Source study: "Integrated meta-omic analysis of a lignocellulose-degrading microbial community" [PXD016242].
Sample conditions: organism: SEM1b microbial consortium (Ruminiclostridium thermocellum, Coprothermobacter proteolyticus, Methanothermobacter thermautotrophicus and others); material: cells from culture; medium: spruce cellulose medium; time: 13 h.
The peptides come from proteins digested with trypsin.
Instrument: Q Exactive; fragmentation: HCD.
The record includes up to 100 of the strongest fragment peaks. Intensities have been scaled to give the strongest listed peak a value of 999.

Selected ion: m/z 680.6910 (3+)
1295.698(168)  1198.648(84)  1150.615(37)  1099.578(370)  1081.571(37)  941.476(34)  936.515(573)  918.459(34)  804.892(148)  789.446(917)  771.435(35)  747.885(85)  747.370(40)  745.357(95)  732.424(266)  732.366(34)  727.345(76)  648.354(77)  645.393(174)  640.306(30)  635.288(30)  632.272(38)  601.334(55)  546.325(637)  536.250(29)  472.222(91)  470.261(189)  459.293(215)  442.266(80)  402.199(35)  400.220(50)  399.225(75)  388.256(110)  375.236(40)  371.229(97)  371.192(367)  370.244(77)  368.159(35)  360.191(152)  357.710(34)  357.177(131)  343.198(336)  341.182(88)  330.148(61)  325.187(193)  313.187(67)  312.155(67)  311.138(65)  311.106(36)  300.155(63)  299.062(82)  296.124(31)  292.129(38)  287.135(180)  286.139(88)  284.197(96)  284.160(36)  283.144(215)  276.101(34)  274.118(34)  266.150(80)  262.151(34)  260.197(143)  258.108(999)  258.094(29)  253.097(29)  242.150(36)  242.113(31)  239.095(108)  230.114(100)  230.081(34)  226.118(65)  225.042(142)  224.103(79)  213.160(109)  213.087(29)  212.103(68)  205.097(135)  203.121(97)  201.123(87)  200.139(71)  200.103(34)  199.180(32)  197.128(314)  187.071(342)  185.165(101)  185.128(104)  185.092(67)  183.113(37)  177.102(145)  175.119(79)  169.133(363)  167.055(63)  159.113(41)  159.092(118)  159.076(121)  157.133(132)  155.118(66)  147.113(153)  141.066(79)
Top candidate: ADAIVMGSPVYFGSVSAQLK 99%
PTMs: none | Molecular formula: C92H146N22O28S | Error: +5.6 ppm | Matched intensity: 79% | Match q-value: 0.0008 | From protein: NADPH-dependent FMN reductase (Cthe_0870, A3DDS5) | Protein positions: 78-97 | Precursor neutral mass: 2039.051 Da | Order not shown by the fragments: A1-D2, M6-S8
What each peak is: [(147.11, "y1"), (157.13, "AI-CO internal"), (159.08, "a2"), (169.13, "PV-CO internal"), (177.10, "FG-CO internal"), (185.09, "SP internal"), (185.13, "AI internal"), (185.17, "IV-CO internal"), (187.07, "b2"), (197.13, "PV internal"), (200.10, "AQ internal"), (205.10, "FG internal"), (213.16, "IV internal"), (224.10, "GSP-H2O internal"), (230.11, "a3"), (242.11, "GSP internal"), (242.15, "QL internal"), (258.11, "b3"), (260.20, "y2"), (266.15, "SPV-H2O internal"), (274.12, "FGS-H2O internal"), (276.10, "MGS internal"), (283.14, "YF-CO internal"), (284.16, "SPV internal"), (284.20, "AIV internal"), (287.14, "SAQ internal"), (292.13, "FGS internal"), (300.16, "DAI internal"), (311.14, "YF internal"), (313.19, "AQL internal"), (341.18, "GSPV internal"), (343.20, "a4"), (357.71, "y7-H2O^2+"), (360.19, "PVY internal"), (368.16, "YFG internal"), (370.24, "y3-H2O"), (371.19, "b4"), (371.23, "y3-NH3"), (388.26, "y3"), (399.23, "DAIV internal"), (400.22, "SAQL internal"), (442.27, "y4-NH3"), (459.29, "y4"), (470.26, "b5"), (546.33, "y5"), (640.31, "b7-H2O"), (645.39, "y6"), (648.35, "y12^2+"), (727.35, "b8-H2O"), (732.42, "y7"), (745.36, "b8"), (771.44, "y8-H2O"), (789.45, "y8"), (936.52, "y9"), (941.48, "b10"), (1081.57, "y10-H2O"), (1099.58, "y10"), (1198.65, "y11"), (1295.70, "y12")]